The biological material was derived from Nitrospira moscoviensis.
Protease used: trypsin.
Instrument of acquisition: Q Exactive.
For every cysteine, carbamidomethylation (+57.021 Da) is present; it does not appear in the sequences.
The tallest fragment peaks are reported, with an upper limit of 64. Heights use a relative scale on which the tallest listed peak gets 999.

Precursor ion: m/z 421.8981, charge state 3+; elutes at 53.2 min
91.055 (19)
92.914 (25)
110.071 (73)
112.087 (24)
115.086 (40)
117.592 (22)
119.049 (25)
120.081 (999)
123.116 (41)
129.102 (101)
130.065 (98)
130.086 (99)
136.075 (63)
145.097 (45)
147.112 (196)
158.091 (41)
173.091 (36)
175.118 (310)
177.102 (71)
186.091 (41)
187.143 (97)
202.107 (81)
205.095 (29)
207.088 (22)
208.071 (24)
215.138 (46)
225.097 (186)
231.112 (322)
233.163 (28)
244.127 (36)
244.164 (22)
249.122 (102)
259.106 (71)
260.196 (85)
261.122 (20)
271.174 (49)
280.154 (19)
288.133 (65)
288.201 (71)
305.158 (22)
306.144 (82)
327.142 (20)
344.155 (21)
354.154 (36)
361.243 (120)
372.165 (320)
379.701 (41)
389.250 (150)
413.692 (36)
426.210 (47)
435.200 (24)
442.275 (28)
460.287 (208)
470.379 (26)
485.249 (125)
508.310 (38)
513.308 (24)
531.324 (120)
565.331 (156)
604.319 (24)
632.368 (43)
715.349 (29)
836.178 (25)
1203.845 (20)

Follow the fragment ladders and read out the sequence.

Neutral mass 1262.672 Da (precursor m/z 421.8981, 3+).

The y series goes from the C-terminus, and its starting value is water plus a proton (19.018):
y1 175.118: +156.100 = R
y2 288.201: +113.083 = L/I
y3 389.250: +101.049 = T
y4 460.287: +71.037 = A
y5 531.324: +71.037 = A
y6 632.368: +101.044 = T
Whole peptide (MH+) minus the last y ion: 631.31 = a gap that this step does not resolve

b ions read from the N-terminal end; the starting point is a proton (1.007):
b2 225.097: +224.090 = maybe H + S; order not shown
b3 372.165: +147.068 = F
b4 485.249: +113.084 = L/I

Between the cleavages of b 485.249 and y 632.368, by the precursor mass: 147.07 = F

From these steps alone: [gap 224.090]FLFTAATLR. Any L could be I.

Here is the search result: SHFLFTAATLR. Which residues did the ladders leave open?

224.090 Da is SH, whose residues add up to 224.091.
Peptide mass: 1262.677 Da (calculated).

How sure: secure, 99%
Peak annotations:
110.07 → immonium H
112.09 → immonium R-NH3
120.08 → immonium F
145.10 → int. TA-CO
158.09 → y1-NH3
173.09 → int. TA
175.12 → y1
187.14 → int. TL-CO
207.09 → b2-H2O
215.14 → int. TL
225.10 → b2
231.11 → int. FT-H2O
244.13 → int. TAA
249.12 → int. FT
271.17 → y2-NH3
288.20 → y2
354.15 → b3-H2O
372.17 → b3
389.25 → y3
442.28 → y4-H2O
460.29 → y4
485.25 → b4
513.31 → y5-H2O
531.32 → y5
632.37 → y6
715.35 → b6-H2O